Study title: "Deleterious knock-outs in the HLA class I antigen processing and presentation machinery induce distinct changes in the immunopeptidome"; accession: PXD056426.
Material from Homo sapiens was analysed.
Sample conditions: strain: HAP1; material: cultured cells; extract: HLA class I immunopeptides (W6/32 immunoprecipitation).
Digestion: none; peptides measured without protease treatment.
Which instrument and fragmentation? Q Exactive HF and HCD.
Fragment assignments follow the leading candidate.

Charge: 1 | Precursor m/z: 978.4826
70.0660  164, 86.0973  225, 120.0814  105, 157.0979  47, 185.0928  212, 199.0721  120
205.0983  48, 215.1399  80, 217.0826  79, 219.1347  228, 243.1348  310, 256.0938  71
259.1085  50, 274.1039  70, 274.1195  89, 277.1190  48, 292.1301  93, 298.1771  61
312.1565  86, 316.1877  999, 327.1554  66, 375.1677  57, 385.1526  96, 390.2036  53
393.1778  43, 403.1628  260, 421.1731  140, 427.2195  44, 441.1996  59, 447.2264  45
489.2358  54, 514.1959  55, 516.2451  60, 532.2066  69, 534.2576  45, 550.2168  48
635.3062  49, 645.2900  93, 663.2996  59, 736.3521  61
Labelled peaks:
70.0660 imm P
86.0973 imm L/I
120.0814 imm F
157.0979 int(PS-CO)
185.0928 int(PS)
199.0721 int(SE-H2O)
205.0983 int(FG)
215.1399 a2
217.0826 int(SE)
219.1347 y2
243.1348 b2
256.0938 int(GSE-H2O)
259.1085 int(EF-H2O)
274.1039 int(GSE)
274.1195 int(FGS-H2O)
277.1190 int(EF)
292.1301 int(FGS)
298.1771 y3-H2O
316.1877 y3
390.2036 b3
421.1731 int(EFGS)
427.2195 y4-H2O
447.2264 b4
516.2451 b5-H2O
534.2576 b5
635.3062 a6
645.2900 b6-H2O
663.2996 b6
736.3521 y7
Suggested sequence: LEFGSEPSL
Confidence in the match: secure
Modified residues: none | Precursor error: +4.9 ppm | Backbone bonds with an ion: 6 of 8 | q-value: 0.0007 | Measured neutral mass: 977.475 Da